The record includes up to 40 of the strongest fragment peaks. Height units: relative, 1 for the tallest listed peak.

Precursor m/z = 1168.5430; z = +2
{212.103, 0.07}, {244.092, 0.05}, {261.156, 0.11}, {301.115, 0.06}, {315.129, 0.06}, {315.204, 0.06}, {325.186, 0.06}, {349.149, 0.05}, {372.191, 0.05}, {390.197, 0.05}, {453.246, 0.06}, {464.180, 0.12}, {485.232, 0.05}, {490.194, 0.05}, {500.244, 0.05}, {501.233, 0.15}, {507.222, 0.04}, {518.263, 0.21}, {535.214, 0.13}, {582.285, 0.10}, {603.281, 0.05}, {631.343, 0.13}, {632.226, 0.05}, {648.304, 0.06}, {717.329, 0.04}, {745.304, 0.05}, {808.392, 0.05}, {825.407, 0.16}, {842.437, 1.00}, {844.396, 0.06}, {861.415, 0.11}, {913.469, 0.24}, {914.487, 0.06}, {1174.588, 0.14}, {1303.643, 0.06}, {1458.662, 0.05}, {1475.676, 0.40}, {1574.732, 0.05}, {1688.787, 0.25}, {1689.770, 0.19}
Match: YGQDAINVGDEGGFAPNIQENK
Estimated confidence: 0.99
Molecular formula: C100H150N28O37 | Calculated monoisotopic mass: 2335.0717 Da | Precursor error: -0.1 ppm | Intensity explained: 89% | Order not shown by the fragments: Y1-Q3, G9-D10, G12-F14, P16-N17, N21-K22
Fragment assignments: [(261.156, "y2"), (390.197, "y3"), (518.263, "y4"), (631.343, "y5"), (842.437, "y7"), (913.469, "y8"), (1174.588, "y11"), (1303.643, "y12"), (1475.676, "y14"), (1574.732, "y15"), (1688.787, "y16"), (349.149, "b3"), (464.180, "b4"), (535.214, "b5"), (648.304, "b6"), (861.415, "b8"), (372.191, "y3-H2O"), (500.244, "y4-H2O"), (501.233, "y4-NH3"), (825.407, "y7-NH3"), (1458.662, "y14-NH3"), (745.304, "b7-NH3"), (844.396, "b8-NH3"), (507.222, "a5"), (212.103, "internal PN"), (244.092, "internal QD"), (301.115, "internal GQD"), (315.129, "internal QDA"), (325.186, "internal PNI"), (453.246, "internal PNIQ"), (485.232, "internal NIQE"), (582.285, "internal PNIQE")]

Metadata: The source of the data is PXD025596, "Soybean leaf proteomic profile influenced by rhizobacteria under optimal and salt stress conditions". The material is from Glycine max. Conditions of this sample: material: leaf; setting: growth chamber, vermiculite; time: 28 days after planting. enzyme=trypsin. The data come from Q Exactive HF.